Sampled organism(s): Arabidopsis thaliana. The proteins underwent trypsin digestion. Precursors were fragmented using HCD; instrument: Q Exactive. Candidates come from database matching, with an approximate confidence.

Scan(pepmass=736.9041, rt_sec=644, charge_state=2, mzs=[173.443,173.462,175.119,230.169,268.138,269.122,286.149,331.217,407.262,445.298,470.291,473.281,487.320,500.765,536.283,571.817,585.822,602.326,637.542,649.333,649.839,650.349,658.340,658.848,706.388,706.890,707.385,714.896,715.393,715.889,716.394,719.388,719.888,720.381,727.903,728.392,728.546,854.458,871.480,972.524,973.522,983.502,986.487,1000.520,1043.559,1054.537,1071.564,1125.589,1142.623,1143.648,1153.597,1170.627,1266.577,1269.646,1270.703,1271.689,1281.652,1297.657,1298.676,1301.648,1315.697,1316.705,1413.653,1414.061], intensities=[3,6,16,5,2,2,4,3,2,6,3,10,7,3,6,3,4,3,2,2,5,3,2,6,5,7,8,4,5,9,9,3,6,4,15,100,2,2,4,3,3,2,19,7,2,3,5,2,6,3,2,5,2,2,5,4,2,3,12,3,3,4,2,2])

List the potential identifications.
1. [+229.1629]-TRPSAEEAVQR (secure, 99%)

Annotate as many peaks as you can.
- y(1), 175.119
- y(4), 473.281
- y(5), 602.326
- y(9), 986.487
- b(1), 331.217
- b(2), 487.320
- b(6), 871.480
- b(7), 1000.520
- b(7)++, 500.765
- b(8), 1071.564
- b(8)++, 536.283
- b(9), 1170.627
- b(9)++, 585.822
- b(10), 1298.676
- b(10)++, 649.839
- y(2)-NH3, 286.149
- b(2)-NH3, 470.291
- b(6)-NH3, 854.458
- b(7)-NH3, 983.502
- b(8)-NH3, 1054.537
- b(9)-NH3, 1153.597
- b(10)-NH3, 1281.652
- a(7), 972.524
- a(8), 1043.559
- prec-H2O++, 727.903
- prec-NH3++, 728.392
- tag ion, 230.169
- a(7) M+1, 973.522

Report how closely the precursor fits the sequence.
From the calculated m/z, 736.9046, an error of -0.6 ppm follows.